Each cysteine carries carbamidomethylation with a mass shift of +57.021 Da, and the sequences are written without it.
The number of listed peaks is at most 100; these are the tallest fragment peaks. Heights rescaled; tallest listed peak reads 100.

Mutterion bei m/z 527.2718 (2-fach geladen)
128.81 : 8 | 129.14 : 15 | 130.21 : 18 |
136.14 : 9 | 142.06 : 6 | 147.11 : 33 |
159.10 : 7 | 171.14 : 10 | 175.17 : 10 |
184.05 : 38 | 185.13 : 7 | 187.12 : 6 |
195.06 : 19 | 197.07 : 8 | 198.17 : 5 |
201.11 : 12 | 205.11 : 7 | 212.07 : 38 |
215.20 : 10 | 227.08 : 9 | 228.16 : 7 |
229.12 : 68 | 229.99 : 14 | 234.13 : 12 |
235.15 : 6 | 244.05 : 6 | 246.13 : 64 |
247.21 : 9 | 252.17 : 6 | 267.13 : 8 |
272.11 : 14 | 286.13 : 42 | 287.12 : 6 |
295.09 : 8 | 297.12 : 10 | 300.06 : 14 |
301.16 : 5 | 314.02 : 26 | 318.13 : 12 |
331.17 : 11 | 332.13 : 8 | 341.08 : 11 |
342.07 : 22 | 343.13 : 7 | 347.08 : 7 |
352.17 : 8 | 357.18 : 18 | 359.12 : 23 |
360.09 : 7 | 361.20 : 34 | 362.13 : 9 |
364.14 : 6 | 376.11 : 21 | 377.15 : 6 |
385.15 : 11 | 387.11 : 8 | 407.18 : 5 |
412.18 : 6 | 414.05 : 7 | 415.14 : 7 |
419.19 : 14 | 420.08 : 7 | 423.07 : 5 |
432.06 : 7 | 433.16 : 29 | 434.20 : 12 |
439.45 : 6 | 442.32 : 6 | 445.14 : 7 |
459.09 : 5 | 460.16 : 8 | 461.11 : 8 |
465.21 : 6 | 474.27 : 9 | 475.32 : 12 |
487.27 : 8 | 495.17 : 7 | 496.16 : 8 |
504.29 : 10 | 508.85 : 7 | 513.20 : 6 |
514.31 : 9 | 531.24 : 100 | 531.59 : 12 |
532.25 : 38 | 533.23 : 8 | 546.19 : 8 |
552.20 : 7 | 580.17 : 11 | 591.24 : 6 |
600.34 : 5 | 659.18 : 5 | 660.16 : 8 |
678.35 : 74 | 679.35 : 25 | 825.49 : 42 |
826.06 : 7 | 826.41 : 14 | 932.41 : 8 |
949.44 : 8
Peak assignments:
- y1, 147.11
- y2, 246.13
- y3, 361.20
- y4, 474.27
- y5, 531.24
- y6, 678.35
- y7, 825.49
- b2, 229.12
- b3, 376.11
- b5, 580.17
- y1-18, 129.14
- y5-18, 513.20
- y5-17, 514.31
- b2-17, 212.07
- b3-17, 359.12
- a2, 201.11
- a4, 495.17
- a5, 552.20
- b3-17 isotope, 360.09
- y3 isotope, 362.13
- b3 isotope, 377.15
- y6 isotope, 679.35
Leading candidate: NNFFGLDVK
Posterior probability: 99%
Modified residues: none; Formula: C49H72N12O14; Precursor mass error: -0.0 ppm; Cleavages seen: 7 of 8; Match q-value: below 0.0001; Observed mass: 1052.529 Da; Order not fixed by the main ion series: none

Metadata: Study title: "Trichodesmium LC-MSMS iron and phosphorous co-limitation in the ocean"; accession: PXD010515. This sample is of Trichodesmium erythraeum IMS101 origin. Sample details: strain: IMS101. Protein cleavage by trypsin. MS/MS acquired on Orbitrap Fusion. Low-resolution MS/MS; allow 0.5 m/z on fragment masses.